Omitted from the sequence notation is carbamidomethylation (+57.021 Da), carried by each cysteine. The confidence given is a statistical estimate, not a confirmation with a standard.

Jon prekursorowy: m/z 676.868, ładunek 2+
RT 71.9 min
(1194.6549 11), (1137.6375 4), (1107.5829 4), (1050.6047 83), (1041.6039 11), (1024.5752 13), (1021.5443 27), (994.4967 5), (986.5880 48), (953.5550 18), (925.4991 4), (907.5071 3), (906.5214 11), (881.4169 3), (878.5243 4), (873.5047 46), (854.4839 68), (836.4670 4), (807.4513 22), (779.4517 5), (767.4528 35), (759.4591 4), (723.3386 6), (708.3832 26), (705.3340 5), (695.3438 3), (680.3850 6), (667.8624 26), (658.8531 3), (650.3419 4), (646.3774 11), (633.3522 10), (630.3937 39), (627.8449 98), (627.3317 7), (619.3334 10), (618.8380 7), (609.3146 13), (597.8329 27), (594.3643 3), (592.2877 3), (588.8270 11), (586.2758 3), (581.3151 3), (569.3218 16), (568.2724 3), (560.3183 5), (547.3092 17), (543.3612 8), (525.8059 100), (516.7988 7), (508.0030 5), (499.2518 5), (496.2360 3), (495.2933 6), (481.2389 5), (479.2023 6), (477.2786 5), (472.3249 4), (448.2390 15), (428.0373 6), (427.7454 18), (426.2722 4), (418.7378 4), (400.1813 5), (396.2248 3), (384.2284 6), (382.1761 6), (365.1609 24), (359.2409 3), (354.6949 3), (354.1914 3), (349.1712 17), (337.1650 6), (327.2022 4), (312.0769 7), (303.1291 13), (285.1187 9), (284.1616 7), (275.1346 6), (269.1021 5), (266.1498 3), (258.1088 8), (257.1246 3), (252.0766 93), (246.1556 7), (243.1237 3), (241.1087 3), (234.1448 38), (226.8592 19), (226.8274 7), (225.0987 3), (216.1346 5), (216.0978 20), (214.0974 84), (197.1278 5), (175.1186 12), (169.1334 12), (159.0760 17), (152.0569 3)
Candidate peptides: {"SAGSPVSHSALIAR": "confident"}
PTMs: none
Molecular formula: C57H97N19O19
Theoretical neutral mass: 1351.7208 Da
Matched intensity: 46%
Backbone bonds with an ion: 13 of 13
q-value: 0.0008
Species: Escherichia coli
Measured neutral mass: 1351.721 Da
Annotation: 159.0760: b2, 169.1334: internal-PV-CO, 175.1186: y1, 197.1278: internal-PV, 216.0978: b3, 225.0987: internal-SH, 246.1556: y2, 266.1498: internal-SPV-H2O, 275.1346: a4, 284.1616: internal-SPV, 285.1187: b4-H2O, 303.1291: b4, 359.2409: y3, 382.1761: b5-H2O, 384.2284: y7++, 400.1813: b5, 418.7378: y8-H2O++, 427.7454: y8++, 472.3249: y4, 477.2786: y9++, 481.2389: b6-H2O, 499.2518: b6, 516.7988: y10-H2O++, 525.8059: y10++, 543.3612: y5, 560.3183: y11-H2O++, 568.2724: b7-H2O, 569.3218: y11++, 586.2758: b7, 588.8270: y12-H2O++, 597.8329: y12++, 630.3937: y6, 633.3522: y13++, 667.8624: precursor-H2O++, 695.3438: a8, 705.3340: b8-H2O, 723.3386: b8, 767.4528: y7, 836.4670: y8-H2O, 854.4839: y8, 881.4169: b10, 953.5550: y9, 994.4967: b11, 1050.6047: y10, 1107.5829: b12, 1137.6375: y11, 1194.6549: y12

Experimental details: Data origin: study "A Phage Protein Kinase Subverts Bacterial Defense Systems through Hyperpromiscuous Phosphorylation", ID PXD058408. Organism: Escherichia coli. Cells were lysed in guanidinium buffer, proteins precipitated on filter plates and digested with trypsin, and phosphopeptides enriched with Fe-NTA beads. Experimental condition: material: cells. Cleavage enzyme: trypsin. The spectra were recorded with HCD fragmentation.